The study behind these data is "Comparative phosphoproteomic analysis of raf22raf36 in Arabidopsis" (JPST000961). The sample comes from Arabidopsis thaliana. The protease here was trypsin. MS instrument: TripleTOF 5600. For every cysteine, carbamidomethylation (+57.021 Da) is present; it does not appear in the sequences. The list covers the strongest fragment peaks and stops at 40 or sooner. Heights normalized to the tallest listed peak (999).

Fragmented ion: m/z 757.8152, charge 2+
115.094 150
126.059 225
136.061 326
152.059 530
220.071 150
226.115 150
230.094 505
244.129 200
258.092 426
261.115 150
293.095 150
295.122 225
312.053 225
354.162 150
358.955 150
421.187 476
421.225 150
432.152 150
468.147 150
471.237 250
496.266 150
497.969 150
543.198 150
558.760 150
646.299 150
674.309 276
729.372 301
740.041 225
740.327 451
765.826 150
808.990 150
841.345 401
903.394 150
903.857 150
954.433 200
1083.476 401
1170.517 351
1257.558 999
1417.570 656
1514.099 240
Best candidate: PCSSELEQYCNK (confidence 0.99)
Modifications: only the fixed ones | Elemental formula: C61H95N17O24S2 | Precursor error: -1.2 ppm | Bond coverage: 7 of 11 | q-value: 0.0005 | Neutral mass: 1513.616 Da
Fragment matches:
- y10, 1257.558
- y11, 1417.570
- a2, 230.094
- y3, 421.187
- b2, 258.092
- y6, 841.345
- y8, 1083.476
- y9, 1170.517
- y2-NH3, 244.129
- y7, 954.433
- b4, 432.152